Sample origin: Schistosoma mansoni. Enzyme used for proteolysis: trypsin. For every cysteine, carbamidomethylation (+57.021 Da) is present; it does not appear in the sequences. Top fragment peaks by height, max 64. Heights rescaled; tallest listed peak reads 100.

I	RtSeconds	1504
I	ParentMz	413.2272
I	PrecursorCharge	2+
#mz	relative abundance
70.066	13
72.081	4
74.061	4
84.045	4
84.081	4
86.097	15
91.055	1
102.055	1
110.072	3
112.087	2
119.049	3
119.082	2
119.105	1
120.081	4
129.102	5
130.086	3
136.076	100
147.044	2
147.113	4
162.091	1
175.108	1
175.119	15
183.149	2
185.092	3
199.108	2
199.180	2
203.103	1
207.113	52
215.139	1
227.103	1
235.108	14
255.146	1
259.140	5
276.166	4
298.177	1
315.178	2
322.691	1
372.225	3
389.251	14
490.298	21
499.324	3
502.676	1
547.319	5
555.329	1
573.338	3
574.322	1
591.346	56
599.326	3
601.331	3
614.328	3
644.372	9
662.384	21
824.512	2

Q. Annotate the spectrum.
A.
175.119  y1
276.166  y2
389.251  y3
490.298  y4
591.346  y5
662.384  y6
235.108  b2
259.140  y2-NH3
372.225  y3-NH3
573.338  y5-H2O
574.322  y5-NH3
644.372  y6-H2O
322.691  y6-H2O 2+
207.113  a2
175.108  internal TT-CO
185.092  internal TT-H2O
203.103  internal TT
215.139  internal TL
74.061  T immonium
86.097  L/I immonium
112.087  R-NH3 immonium
136.076  Y immonium

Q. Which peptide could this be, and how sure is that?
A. {"YATTLTR": "firm"}

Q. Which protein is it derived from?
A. SH2 domain-containing protein (A0A5K4F5P4), residues 190 to 196 (other genes whose proteins hold it: 2).

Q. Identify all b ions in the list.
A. b2.

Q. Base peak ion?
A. The ion observed at m/z 136.076 is Y immonium. It represents the immonium ion of tyrosine.